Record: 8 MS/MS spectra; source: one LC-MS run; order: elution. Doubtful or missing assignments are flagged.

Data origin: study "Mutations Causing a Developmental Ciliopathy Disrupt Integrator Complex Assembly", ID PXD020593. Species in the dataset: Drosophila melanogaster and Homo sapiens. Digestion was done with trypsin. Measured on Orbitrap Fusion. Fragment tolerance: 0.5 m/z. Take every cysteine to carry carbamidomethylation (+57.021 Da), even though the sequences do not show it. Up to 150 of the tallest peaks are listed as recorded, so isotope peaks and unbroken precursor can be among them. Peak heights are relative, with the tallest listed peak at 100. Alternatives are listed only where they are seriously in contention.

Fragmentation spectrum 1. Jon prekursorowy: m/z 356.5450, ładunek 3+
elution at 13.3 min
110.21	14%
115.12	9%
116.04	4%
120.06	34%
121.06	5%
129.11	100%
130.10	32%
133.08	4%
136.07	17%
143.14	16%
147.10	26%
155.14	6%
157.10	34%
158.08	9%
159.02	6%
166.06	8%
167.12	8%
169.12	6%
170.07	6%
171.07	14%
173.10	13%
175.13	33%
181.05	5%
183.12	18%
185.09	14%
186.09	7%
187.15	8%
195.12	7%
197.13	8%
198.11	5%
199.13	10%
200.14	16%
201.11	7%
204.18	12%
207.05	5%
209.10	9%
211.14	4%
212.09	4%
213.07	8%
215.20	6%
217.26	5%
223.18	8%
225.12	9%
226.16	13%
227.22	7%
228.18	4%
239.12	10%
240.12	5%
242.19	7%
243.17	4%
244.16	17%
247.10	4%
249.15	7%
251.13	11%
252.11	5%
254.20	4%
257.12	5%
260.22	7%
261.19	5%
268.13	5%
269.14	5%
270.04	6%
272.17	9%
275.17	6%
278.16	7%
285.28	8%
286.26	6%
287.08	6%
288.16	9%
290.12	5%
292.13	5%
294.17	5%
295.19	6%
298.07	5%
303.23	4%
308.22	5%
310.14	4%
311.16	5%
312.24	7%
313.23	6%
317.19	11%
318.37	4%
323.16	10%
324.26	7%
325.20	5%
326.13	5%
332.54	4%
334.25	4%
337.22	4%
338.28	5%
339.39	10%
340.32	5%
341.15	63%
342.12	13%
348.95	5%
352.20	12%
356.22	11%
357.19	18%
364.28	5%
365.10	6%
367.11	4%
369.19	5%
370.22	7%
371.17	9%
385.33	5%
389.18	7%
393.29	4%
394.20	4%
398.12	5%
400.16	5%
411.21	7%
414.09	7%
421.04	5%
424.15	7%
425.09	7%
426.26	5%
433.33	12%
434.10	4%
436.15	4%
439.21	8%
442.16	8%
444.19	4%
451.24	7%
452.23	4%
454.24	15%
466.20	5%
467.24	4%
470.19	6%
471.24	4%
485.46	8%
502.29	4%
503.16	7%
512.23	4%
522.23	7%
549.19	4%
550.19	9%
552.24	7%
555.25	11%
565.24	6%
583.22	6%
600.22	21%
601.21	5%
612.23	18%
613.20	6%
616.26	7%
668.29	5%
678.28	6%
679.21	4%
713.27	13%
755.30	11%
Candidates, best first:
- IAQSLTHLGK | 98%
Calculated monoisotopic mass: 1066.6135 Da
Precursor mass error: -0.3 ppm
Species: Drosophila melanogaster
Observed mass: 1066.613 Da
Order not fixed by the main ion series: I1-A2
Marked peaks: {"147.10": "y1", "204.18": "y2", "317.19": "y3", "454.24": "y4", "555.25": "y5", "755.30": "y7", "185.09": "b2", "400.16": "b4", "129.11": "y1-H2O", "157.10": "a2", "110.21": "imm H"}

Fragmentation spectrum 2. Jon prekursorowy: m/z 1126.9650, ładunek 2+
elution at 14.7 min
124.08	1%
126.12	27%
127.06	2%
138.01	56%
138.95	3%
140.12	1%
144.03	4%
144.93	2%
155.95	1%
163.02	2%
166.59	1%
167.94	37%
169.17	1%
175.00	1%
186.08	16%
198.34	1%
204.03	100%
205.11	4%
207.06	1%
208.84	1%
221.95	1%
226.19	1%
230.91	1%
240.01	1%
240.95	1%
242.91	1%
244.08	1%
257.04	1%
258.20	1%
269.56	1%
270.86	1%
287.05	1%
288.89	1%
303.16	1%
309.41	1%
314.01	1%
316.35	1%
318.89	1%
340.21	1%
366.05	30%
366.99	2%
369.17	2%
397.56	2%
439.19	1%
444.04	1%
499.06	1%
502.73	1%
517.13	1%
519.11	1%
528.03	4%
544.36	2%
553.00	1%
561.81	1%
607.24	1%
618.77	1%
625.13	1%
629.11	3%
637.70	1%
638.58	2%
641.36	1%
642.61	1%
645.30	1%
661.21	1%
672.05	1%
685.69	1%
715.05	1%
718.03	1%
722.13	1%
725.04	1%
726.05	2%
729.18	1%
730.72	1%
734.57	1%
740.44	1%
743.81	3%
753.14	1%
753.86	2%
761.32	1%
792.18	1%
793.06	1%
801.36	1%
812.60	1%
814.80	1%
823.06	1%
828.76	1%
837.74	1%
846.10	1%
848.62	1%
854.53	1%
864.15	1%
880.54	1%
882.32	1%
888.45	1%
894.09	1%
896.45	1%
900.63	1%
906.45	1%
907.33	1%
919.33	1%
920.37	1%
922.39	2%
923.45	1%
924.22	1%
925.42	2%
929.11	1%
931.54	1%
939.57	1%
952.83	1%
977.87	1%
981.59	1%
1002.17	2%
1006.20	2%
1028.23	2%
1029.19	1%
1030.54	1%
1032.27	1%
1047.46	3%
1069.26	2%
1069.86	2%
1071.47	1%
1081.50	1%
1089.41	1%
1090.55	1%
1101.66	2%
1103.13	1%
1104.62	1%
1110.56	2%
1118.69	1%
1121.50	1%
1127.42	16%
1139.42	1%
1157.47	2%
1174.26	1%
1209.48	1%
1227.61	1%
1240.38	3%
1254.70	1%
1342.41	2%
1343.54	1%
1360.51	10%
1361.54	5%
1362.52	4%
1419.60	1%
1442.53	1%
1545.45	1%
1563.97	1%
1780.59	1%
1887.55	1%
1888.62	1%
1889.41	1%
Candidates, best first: unassigned
Observed mass: 2251.915 Da

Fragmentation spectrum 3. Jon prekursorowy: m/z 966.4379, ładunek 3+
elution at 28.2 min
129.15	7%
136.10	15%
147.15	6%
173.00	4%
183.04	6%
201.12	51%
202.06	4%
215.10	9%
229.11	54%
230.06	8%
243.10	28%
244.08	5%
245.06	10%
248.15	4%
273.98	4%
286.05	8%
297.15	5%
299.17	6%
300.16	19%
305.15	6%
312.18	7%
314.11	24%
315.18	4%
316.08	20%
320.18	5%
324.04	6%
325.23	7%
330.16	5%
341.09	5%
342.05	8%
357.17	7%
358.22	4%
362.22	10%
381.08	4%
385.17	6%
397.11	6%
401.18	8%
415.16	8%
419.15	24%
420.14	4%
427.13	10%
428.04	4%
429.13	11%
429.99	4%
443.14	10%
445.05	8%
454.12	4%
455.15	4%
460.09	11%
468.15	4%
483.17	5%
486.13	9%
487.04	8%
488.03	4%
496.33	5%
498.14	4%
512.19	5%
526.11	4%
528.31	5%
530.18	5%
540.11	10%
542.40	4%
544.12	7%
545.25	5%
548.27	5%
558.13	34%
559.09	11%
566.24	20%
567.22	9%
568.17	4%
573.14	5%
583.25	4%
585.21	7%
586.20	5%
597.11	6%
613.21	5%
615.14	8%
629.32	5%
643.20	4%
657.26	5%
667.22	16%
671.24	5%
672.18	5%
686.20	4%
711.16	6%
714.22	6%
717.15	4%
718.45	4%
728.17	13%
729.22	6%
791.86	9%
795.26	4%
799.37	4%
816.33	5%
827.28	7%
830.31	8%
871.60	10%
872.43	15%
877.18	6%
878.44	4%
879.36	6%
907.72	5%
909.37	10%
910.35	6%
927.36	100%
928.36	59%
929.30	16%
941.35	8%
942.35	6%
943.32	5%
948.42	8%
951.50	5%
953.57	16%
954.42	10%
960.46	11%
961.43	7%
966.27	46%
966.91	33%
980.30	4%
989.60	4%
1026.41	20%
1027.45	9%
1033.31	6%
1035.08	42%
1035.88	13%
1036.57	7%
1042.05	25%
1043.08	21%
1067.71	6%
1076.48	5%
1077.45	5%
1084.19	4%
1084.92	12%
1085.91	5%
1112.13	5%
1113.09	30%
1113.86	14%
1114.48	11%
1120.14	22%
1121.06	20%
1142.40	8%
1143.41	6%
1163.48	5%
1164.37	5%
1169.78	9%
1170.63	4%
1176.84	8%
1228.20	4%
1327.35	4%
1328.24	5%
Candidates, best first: no confident match
Observed mass: 2896.292 Da

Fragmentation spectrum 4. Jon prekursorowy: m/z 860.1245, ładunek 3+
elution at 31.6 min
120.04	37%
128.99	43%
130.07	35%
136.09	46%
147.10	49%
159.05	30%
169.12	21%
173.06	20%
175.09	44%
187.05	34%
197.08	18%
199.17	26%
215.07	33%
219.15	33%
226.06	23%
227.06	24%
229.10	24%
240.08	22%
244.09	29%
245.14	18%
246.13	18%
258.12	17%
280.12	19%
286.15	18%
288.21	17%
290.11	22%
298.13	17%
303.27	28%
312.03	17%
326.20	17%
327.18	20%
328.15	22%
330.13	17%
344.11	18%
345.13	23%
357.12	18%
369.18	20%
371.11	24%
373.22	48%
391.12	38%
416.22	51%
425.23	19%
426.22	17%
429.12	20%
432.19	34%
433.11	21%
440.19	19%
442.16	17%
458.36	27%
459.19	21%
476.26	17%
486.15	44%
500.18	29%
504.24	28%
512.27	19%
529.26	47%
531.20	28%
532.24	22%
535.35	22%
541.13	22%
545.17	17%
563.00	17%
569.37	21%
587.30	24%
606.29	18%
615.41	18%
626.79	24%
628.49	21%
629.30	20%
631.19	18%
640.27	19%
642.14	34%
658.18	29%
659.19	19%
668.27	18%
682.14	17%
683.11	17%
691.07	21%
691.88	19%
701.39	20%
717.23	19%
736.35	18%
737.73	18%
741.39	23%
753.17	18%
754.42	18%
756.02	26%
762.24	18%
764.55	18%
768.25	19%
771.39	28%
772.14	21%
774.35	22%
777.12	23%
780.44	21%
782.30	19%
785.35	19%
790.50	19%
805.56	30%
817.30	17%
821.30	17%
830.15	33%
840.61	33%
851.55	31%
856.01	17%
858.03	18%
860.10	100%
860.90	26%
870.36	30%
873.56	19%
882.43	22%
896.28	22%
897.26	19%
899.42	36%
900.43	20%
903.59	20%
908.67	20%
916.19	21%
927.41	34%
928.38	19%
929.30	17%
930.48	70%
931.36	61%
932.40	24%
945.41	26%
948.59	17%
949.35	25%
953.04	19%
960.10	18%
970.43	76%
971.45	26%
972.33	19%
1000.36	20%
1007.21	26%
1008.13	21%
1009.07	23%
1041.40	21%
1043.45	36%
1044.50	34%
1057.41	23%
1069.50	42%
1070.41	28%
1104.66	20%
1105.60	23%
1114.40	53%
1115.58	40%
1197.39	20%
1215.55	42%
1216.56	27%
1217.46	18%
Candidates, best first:
- TGGQRPPTQSELEQVAQELLLQR | 99%
Calculated monoisotopic mass: 2577.3511 Da
Precursor mass error: +0.2 ppm
Observed mass: 2577.352 Da
Order not fixed by the main ion series: T1-G2, G3-Q4, P6-L12, E13-Q14, E18-L19, L21-Q22
Marked peaks: {"175.09": "y1", "416.22": "y3", "529.26": "y4", "771.39": "y6", "899.42": "y7", "970.43": "y8", "1069.50": "y9", "159.05": "b2", "344.11": "b4", "500.18": "b5", "626.79": "b12++", "840.61": "b16++", "512.27": "y4-NH3", "882.43": "y7-NH3", "900.43": "y7 M+1", "971.45": "y8 M+1", "1070.41": "y9 M+1"}

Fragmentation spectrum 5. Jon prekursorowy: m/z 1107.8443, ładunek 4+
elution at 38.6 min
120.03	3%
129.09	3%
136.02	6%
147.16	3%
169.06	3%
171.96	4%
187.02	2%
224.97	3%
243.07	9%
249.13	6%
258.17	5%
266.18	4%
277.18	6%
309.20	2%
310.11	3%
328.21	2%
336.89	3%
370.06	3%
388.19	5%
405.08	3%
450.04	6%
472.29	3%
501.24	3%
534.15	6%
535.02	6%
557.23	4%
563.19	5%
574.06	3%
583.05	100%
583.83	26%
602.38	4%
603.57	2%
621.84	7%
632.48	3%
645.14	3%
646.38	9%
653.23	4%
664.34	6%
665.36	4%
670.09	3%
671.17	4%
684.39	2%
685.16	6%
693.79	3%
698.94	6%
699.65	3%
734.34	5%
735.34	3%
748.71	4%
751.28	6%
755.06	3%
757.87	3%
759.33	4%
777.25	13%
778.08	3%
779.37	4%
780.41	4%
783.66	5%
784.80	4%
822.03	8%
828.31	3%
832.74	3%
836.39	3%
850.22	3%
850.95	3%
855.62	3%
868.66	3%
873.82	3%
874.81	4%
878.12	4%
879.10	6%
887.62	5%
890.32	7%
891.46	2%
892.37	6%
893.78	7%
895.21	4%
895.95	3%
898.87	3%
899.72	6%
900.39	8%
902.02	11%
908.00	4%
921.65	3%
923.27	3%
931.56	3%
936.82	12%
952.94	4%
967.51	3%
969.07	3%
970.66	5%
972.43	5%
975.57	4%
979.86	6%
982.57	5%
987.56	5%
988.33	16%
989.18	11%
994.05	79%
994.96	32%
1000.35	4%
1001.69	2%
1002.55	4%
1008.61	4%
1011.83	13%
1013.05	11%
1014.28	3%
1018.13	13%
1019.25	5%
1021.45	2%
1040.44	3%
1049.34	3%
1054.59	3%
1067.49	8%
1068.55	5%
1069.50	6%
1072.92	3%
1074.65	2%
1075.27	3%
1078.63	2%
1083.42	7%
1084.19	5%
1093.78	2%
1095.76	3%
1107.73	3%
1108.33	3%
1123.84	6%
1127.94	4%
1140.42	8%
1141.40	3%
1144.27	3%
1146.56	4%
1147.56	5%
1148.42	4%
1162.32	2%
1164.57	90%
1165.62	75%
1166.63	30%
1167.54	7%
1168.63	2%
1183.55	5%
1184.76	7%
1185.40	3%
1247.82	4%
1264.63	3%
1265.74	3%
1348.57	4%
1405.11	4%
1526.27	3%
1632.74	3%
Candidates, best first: none found
Observed mass: 4427.348 Da

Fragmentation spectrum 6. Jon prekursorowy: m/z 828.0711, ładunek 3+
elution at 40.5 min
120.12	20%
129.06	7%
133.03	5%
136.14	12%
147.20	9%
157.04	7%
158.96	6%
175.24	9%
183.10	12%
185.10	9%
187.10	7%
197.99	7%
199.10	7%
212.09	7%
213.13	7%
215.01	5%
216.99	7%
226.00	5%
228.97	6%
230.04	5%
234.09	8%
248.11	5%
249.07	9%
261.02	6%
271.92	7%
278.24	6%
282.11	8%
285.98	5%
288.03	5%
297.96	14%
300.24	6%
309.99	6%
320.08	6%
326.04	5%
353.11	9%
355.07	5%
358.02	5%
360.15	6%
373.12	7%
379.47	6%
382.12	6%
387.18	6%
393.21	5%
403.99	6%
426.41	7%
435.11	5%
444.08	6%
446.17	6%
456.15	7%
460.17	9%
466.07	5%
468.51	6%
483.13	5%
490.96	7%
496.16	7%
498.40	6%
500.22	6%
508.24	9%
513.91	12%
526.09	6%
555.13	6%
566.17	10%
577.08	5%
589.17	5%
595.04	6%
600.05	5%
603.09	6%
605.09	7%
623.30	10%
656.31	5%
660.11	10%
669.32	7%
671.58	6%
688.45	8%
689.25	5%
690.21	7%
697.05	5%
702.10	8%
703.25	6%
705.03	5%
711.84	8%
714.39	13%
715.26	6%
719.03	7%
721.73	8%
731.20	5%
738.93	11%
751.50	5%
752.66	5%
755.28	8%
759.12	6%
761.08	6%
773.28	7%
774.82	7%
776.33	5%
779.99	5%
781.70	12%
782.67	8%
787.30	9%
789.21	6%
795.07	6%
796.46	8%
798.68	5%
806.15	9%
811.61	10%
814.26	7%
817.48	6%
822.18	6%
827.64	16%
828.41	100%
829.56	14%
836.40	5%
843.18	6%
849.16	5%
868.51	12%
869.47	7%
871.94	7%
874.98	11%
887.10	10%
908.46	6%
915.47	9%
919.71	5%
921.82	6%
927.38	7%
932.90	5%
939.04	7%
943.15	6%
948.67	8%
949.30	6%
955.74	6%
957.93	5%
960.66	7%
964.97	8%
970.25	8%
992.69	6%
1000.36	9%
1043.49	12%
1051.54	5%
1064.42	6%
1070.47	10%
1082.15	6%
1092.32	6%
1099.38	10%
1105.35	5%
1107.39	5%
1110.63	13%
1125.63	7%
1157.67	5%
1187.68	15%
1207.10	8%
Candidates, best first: not identified
Observed mass: 2481.191 Da

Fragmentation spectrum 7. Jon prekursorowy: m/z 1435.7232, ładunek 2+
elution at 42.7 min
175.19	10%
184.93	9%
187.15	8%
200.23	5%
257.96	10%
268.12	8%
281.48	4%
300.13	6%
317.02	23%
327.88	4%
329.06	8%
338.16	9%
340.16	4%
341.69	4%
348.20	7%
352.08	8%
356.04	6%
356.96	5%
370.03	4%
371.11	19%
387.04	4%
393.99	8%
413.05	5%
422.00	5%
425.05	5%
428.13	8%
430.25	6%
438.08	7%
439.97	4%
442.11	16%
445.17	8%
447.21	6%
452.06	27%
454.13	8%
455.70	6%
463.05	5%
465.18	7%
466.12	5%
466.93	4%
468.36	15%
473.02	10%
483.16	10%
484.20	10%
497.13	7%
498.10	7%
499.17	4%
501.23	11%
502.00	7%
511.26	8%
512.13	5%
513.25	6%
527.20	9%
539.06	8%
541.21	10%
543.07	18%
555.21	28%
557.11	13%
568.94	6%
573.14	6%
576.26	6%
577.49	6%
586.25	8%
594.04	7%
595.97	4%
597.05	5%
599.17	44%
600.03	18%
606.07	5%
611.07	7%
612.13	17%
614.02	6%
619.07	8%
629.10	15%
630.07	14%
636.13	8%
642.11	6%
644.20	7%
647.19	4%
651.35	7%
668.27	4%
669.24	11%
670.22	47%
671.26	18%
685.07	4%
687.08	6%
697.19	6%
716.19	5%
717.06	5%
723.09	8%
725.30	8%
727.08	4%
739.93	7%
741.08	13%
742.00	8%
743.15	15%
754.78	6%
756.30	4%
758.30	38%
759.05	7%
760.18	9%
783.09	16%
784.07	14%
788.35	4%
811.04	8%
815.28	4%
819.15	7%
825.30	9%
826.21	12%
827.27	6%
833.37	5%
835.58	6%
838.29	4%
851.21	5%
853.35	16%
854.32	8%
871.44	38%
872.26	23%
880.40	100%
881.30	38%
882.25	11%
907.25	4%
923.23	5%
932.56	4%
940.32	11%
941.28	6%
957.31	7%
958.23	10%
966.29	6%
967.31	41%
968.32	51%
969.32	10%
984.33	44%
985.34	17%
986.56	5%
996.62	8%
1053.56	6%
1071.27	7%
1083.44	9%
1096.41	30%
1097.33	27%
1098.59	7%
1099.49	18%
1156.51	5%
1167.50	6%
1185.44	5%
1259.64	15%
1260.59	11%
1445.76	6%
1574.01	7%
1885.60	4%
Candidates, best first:
- DPTGGLSILNM[Oxidation]ADLTTRILM[Oxidation]TNSTFR | 90%
- GGSDLAQELILSLQNAYESPLAFNYR isolated at M+1 | 5%
Calculated monoisotopic mass: 2869.4314 Da
Precursor mass error: +0.2 ppm
Observed mass: 2869.432 Da
Order not fixed by the main ion series: D1-G4, S7-I8, L9-N10, M11-M20, T21-F25
Marked peaks for the first candidate: {"175.19": "y1", "725.30": "y6", "371.11": "b4", "428.13": "b5", "541.21": "b6", "741.08": "b8", "968.32": "b10", "967.31": "y8-H2O", "723.09": "b8-H2O", "184.93": "a2", "513.25": "a6", "940.32": "a10", "742.00": "b8 M+1", "969.32": "b10 M+1"}

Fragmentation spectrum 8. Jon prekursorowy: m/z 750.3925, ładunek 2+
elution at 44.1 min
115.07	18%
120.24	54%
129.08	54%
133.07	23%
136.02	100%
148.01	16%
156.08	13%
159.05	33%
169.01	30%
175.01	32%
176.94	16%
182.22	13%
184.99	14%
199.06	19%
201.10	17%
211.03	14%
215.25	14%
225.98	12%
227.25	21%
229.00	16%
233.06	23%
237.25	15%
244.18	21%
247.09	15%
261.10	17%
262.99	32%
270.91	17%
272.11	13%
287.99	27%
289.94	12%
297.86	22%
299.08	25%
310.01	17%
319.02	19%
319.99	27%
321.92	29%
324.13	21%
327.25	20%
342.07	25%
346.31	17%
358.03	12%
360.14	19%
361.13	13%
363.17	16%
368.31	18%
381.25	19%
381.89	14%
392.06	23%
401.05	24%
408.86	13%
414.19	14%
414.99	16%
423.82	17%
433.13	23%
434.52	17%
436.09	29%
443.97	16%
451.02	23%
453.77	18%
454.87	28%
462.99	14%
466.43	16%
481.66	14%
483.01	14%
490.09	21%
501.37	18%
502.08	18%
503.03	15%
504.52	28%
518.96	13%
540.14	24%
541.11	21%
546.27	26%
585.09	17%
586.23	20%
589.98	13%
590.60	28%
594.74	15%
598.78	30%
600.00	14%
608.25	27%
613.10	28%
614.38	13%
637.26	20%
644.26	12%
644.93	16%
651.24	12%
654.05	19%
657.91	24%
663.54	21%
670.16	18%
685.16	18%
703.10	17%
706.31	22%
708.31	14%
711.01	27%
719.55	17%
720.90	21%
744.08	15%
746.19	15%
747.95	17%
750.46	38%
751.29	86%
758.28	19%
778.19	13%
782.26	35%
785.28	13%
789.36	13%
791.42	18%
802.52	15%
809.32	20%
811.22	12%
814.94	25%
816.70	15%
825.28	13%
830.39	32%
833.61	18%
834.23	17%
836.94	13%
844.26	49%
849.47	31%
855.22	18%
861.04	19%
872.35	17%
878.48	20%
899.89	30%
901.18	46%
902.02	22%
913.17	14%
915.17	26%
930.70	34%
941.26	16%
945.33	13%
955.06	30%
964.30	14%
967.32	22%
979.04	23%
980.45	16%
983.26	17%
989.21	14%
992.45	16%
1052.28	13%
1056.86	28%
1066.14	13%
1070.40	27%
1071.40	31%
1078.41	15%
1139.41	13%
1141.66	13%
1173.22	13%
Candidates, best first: no confident match
Observed mass: 1498.770 Da